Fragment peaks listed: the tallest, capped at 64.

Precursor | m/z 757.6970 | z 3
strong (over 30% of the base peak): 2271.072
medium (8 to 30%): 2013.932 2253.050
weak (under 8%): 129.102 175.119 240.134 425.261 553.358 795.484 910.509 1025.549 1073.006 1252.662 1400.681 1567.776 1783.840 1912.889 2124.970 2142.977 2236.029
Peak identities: 175.12 y1+, 425.26 y3+, 553.36 y4+, 795.48 y6+, 910.51 y7+, 1252.66 y10+, 1567.78 y13+, 1783.84 y15+, 1912.89 y16+, 2013.93 y17+, 2142.98 y18+, 2124.97 y18-H2O+, 240.13 b2-H2O+, 2271.07 prec+
Assignment: KETESEAEDNLDDLEKHLR
Assignment confidence: 99%
Mods: none
Molecular formula: C93H151N27O39
Precursor mass error: +1.3 ppm
Share of listed intensity explained: 79%
Bond coverage: 11 of 18
Protein: Serine/arginine repetitive matrix protein 1 (SRRM1, Q8IYB3)
Organism: Homo sapiens
Order not shown by the fragments: S5-E6, A7-D9, N10-D12, L14-E15, H17-L18

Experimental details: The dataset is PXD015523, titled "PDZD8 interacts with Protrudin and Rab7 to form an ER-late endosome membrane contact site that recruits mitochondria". Sample from Homo sapiens. The sample: strain: HCT116; material: cells; treatment: DSP crosslinking; extract: immunoprecipitation, on-bead tryptic digest. Digested with trypsin. The data come from Q Exactive Plus. The peak lists were processed by MaxQuant, which moves fragments of known charge to their 1+ m/z.